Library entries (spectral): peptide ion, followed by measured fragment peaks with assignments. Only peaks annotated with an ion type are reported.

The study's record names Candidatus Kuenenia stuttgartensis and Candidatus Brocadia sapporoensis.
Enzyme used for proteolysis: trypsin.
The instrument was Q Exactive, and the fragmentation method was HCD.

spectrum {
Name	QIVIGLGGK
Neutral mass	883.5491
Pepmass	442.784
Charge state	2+
|m/z (Th)|height|label|
|---|---|---|
|72.0818|340|V immonium|
|84.0454|65|Q-NH3 immonium|
|84.0818|191|K-NH3 immonium|
|86.0974|999|L/I immonium|
|129.1029|252|y1-H2O|
|130.0869|80|y1-NH3|
|147.1134|118|y1|
|204.1352|40|y2|
|214.1559|66|a2|
|224.1401|54|b2-H2O|
|261.1568|101|y3|
|431.2631|128|y5|
|433.7789|39|prec-H2O++|
|544.3481|65|y6|
|643.4168|52|y7|
}
Estimated probability: 99%

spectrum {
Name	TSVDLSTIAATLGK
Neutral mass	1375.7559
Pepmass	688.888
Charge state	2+
|m/z (Th)|height|label|
|---|---|---|
|129.1030|999|y1-H2O|
|130.0870|297|y1-NH3|
|147.1134|415|y1|
|161.0928|398|a2|
|171.0772|271|b2-H2O|
|186.1244|171|y2-H2O|
|187.1089|229|y2-NH3|
|189.0881|537|b2|
|204.1355|324|y2|
|270.1461|293|b3-H2O|
|302.1366|207|int. SVD|
|317.2200|185|y3|
|403.1842|266|b4|
|418.2686|258|y4|
|489.3079|162|y5|
|560.3414|236|y6|
|774.4756|151|y8|
|861.5074|356|y9|
|974.5978|141|y10|
|1089.6182|175|y11|
}
Estimated probability: 99%

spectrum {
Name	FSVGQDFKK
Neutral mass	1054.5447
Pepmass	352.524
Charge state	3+
|m/z (Th)|height|label|
|---|---|---|
|84.0452|23|Q-NH3 immonium|
|84.0817|87|K-NH3 immonium|
|101.0718|17|Q immonium|
|120.0814|999|F immonium|
|129.1028|198|y1-H2O|
|130.0869|36|y1-NH3|
|147.1132|53|y1|
|157.0977|17|int. VG|
|159.1134|416|int. SV-CO|
|169.0985|13|int. SV-H2O|
|186.0881|32|int. GQ|
|187.1082|56|int. SV|
|207.1136|83|a2|
|211.6426|22|y3++|
|235.1084|29|b2|
|257.1975|14|y2-H2O|
|275.2085|50|y2|
|276.1714|40|int. FK|
|301.1154|66|int. GQD|
|324.6735|16|y5-NH3++|
|361.6967|22|y6++|
|422.2773|42|y3|
|448.1840|16|int. GQDF|
|537.3051|33|y4|
|705.3621|17|y6-NH3|
|722.3857|141|y6|
}
Estimated probability: 99%

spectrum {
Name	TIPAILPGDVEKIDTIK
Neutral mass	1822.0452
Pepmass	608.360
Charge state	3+
|m/z (Th)|height|label|
|---|---|---|
|129.1030|698|y1-H2O|
|130.0869|293|y1-NH3|
|147.1136|471|y1|
|187.1451|999|a2|
|197.1294|82|b2-H2O|
|215.1402|175|b2|
|260.1968|73|y2|
|270.1095|144|int. PGD|
|282.1825|663|int. IPA|
|361.2475|86|y3|
|395.2664|123|int. IPAI|
|498.2210|83|int. PGDVE|
|589.3522|76|y5|
|626.3154|66|int. PGDVEK|
|664.3730|193|y12++|
|717.4534|93|y6|
|846.4871|79|y7|
|1117.5956|76|y10|
|1214.6740|301|y11|
}
Estimated probability: 99%

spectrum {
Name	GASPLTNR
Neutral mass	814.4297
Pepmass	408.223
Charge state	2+
|m/z (Th)|height|label|
|---|---|---|
|60.0455|125|S immonium|
|70.0662|540|P immonium|
|74.0613|39|T immonium|
|86.0974|999|L/I immonium|
|87.0562|32|N immonium|
|101.0718|162|a2|
|112.0878|46|R-NH3 immonium|
|129.0664|175|b2|
|157.0981|104|int. SP-CO|
|158.0928|48|y1-NH3|
|175.1198|258|y1|
|183.1501|124|int. PL-CO|
|185.0934|49|int. SP|
|211.1448|54|int. PL|
|216.0988|62|b3|
|291.6730|41|y5-H2O++|
|300.6779|301|y5++|
|335.1871|36|y6-H2O++|
|390.2111|269|y3|
|503.2953|197|y4|
|600.3495|159|y5|
}
Estimated probability: 98%

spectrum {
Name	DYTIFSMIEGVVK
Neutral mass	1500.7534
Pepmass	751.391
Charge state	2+
|m/z (Th)|height|label|
|---|---|---|
|104.0539|89|M immonium|
|120.0815|473|F immonium|
|129.1030|452|y1-H2O|
|130.0872|124|y1-NH3|
|136.0763|513|Y immonium|
|147.1135|253|y1|
|187.0725|52|int. EG|
|187.1451|351|int. TI-CO|
|197.1294|96|int. TI-H2O|
|215.1397|270|int. TI|
|219.0809|48|int. SM|
|228.1725|57|y2-H2O|
|233.1658|53|int. IF-CO|
|235.1095|65|int. FS|
|243.1358|86|int. IE|
|246.1819|180|y2|
|251.1036|999|a2|
|261.1606|56|int. IF|
|265.1184|51|int. YT|
|279.0987|548|b2|
|286.1413|87|int. EGV|
|300.1570|66|int. IEG|
|345.2522|49|y3|
|348.1394|71|int. FSM-H2O|
|362.1360|809|b3-H2O|
|366.1502|59|int. FSM|
|380.1465|347|b3|
|402.2715|272|y4|
|475.2206|140|b4-H2O|
|531.3157|162|y5|
|644.4031|97|y6|
|775.4413|87|y7|
|862.4728|238|y8|
|1009.5455|347|y9|
}
Estimated probability: 99%